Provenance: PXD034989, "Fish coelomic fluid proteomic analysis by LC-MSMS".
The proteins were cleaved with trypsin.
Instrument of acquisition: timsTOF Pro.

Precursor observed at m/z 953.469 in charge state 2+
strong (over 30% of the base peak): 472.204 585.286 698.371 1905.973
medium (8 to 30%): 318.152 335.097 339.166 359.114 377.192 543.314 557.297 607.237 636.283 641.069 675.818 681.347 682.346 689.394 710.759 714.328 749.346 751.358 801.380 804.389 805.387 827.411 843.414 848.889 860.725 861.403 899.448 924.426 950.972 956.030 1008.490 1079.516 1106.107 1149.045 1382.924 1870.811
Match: DENLLLEAFGTC[Carbamidomethyl]LPDAK
Confidence: confident
Chemical formula: C83H132N20O29S; Calculated monoisotopic mass: 1904.9190 Da; Share of listed intensity explained: 40%; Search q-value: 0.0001; Order not shown by the fragments: D1-N3, T11-C12, L13-K17
Peak annotations:
ion	m/z
y5	543.314
y7	804.389
y8	861.403
y9	1008.490
y10	1079.516
b3	359.114
b4	472.204
b5	585.286
b6	698.371
b7	827.411
b6-NH3	681.347